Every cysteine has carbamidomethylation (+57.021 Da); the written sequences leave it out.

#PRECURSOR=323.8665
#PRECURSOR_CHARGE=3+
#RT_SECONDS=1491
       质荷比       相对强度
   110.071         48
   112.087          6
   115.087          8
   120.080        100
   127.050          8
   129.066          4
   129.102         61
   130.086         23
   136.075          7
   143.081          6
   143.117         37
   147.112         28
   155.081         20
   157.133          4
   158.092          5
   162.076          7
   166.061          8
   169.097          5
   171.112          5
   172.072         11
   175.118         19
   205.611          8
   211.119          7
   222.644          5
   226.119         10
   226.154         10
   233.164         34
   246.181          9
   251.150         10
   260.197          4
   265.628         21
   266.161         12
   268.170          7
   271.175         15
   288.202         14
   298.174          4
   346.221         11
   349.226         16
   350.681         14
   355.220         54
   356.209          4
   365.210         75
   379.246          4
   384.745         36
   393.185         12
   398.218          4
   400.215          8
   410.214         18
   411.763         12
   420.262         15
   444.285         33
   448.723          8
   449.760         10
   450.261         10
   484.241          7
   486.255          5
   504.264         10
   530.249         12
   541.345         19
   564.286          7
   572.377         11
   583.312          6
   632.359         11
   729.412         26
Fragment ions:
y1 +K 147.112
y2 +L 260.197
y4 +PS 444.285
y4(2+) 222.644
y5 +K 572.377
y6(2+) +H 355.220
y7(2+) +I 411.763
b3 +FIH 398.218
y1-H2O 129.102
y1-NH3 130.086
a2 233.164
int PSL 298.174
int IHK 379.246
immonium H 110.071
immonium F 120.080
Match: FIHKPSLK, confident
Molecular formula: C47H76N12O10
Precursor mass error: -3.2 ppm
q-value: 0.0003
Observed mass: 968.578 Da

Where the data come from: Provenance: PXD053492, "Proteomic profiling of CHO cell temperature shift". Taxonomy: Cricetulus griseus. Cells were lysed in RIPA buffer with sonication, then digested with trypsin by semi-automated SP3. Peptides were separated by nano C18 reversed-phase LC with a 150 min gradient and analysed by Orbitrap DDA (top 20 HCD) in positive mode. Sample details: strain: CHO-K1 (monoclonal antibody producing); material: cells; medium: SFM-II; treatment: temperature shift to 31 °C. Proteolysis: trypsin. Fragmentation by HCD; spectra measured on Orbitrap Eclipse.